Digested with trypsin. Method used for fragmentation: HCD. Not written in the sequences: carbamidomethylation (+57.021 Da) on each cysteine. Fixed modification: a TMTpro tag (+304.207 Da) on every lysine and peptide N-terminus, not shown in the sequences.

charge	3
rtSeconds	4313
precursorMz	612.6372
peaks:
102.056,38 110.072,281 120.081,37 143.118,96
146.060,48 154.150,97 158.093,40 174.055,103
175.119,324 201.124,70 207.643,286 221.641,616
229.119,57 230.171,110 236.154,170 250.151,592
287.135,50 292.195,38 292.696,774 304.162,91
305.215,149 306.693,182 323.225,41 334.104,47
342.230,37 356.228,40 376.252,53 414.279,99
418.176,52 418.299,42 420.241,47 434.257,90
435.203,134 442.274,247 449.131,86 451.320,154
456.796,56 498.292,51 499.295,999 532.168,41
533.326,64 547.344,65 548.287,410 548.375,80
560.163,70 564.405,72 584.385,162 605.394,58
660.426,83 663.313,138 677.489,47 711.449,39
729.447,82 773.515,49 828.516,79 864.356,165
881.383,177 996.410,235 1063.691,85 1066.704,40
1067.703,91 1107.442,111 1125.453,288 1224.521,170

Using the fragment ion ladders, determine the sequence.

The neutral mass calculated from the precursor m/z 612.6372 and charge 3+ is 1834.890 Da.

Here is the y series, read from the C-terminus and starting from water plus a proton (19.018):
y1 175.119: +156.101 = R
y2 304.162: +129.043 = E
y3 435.203: +131.041 = M
y4 548.287: +113.084 = L/I
y5 663.313: +115.026 = D
y? 881.383: +218.070 = a gap (could be A + M(+15.99), or M + S, in either order)
y? 996.410: +115.027 = D
y? 1125.453: +129.043 = E
y? 1224.521: +99.068 = V
The whole peptide (MH+) lies 611.38 above the last y ion, matching a gap of unknown composition

From a start of one proton (1.007), the b ions read from the N-terminal end:
b1 442.274: +441.267 = H with the terminal +304.21
b2 499.295: +57.021 = G
b4 711.449: +212.154 = a gap (could be L/I + V, in either order)

The complement of y 1224.521 lies 113.09 from b 499.295: L/I

Combined: HGLVED{218.070}DLMER. These steps give only the mass of each gap. Each L may be isoleucine.

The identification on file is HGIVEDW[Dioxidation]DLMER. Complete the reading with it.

218.070 Da is W[Dioxidation], whose residues add up to 218.069.
The whole peptide comes to 1834.884 Da, against 1834.890 measured.

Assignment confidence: 0.90
Peak identities:
* 175.119 = y1
* 304.162 = y2
* 435.203 = y3
* 548.287 = y4
* 663.313 = y5
* 881.383 = y6
* 996.410 = y7
* 1125.453 = y8
* 1224.521 = y9
* 442.274 = b1
* 221.641 = b1^2+
* 499.295 = b2
* 250.151 = b2^2+
* 306.693 = b3^2+
* 711.449 = b4
* 356.228 = b4^2+
* 158.093 = y1-17
* 287.135 = y2-17
* 418.176 = y3-17
* 864.356 = y6-17
* 1107.442 = y8-18
* 414.279 = a1
* 584.385 = a3
* 201.124 = VE-28 internal
* 229.119 = VE internal
* 334.104 = DW[Dioxidation] internal
* 449.131 = DW[Dioxidation]D internal
* 102.056 = imm E
* 110.072 = imm H
* 305.215 = tag ion